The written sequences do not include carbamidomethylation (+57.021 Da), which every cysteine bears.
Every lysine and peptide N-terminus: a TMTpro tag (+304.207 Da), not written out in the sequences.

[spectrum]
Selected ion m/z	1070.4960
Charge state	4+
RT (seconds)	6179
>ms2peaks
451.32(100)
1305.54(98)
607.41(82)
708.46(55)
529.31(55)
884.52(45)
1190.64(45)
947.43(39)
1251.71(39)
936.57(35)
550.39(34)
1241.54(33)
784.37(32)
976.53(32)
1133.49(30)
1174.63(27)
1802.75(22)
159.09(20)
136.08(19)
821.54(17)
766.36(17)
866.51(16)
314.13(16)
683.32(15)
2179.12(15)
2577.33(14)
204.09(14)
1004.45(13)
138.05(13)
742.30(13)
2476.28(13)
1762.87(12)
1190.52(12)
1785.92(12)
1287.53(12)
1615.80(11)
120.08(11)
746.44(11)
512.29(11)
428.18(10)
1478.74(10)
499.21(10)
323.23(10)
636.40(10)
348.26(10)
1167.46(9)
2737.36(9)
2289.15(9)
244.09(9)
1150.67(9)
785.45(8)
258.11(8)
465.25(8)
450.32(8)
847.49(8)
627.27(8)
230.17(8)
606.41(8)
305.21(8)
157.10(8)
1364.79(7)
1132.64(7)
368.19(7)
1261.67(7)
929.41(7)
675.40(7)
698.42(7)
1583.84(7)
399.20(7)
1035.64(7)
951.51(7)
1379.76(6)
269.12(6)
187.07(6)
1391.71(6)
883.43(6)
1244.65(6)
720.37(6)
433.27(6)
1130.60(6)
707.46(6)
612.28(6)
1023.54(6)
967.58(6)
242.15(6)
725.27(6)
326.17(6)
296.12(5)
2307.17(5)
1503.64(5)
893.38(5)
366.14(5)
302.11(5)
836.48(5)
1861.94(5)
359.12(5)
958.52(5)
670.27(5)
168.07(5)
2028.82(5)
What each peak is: 451.32 (y1) | 550.39 (y2) | 607.41 (y3) | 708.46 (y4) | 821.54 (y5) | 936.57 (y6) | 1035.64 (y7) | 1150.67 (y8) | 1251.71 (y9) | 465.25 (b1) | 612.28 (b2) | 683.32 (b3) | 784.37 (b4) | 947.43 (b5) | 1004.45 (b6) | 1133.49 (b7) | 1190.52 (b8) | 1305.54 (b9) | 1503.64 (b11) | 720.37 (b4-CH4SO) | 766.36 (b4-H2O) | 883.43 (b5-CH4SO) | 929.41 (b5-H2O) | 1241.54 (b9-CH4SO) | 1287.53 (b9-H2O) | 2028.82 (b16-H2O) | 157.10 (internal-GV) | 187.07 (internal-GE) | 242.15 (internal-LQ) | 244.09 (internal-QD) | 258.11 (internal-QE) | 302.11 (internal-DW) | 359.12 (internal-GEGD) | 428.18 (internal-PTDN) | 499.21 (internal-PTDNA) | 627.27 (internal-PTDNAQ) | 120.08 (immonium F) | 136.08 (immonium Y) | 159.09 (immonium W) | 305.21 (whole tag)
Candidate: CM[Oxidation]ATYGEGDPTDNAQDFYDWLQETDVDLTGVK, 99%
Chemical formula: C173[13C]14H278N40[15N]4O66S2
Theoretical neutral mass: 4277.9542 Da
Error: +0.2 ppm
Intensity explained: 56%
Backbone bonds with an ion: 19 of 31
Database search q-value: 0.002
Protein: NADPH--cytochrome P450 reductase (Por, P00388)
Residues: 136-167
Species: Rattus norvegicus
Neutral mass: 4277.955 Da
Termini: one end was not made by the enzyme

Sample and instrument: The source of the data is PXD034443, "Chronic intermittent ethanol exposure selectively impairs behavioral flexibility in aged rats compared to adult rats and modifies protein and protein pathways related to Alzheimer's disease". Sample source (organism): Rattus norvegicus. Sample conditions: material: hippocampus; time: aged (70 weeks old at start); tmt mix: ethanol gavage and water gavage rats; fraction: 15. Proteolysis: trypsin. Instrument | Q Exactive HF.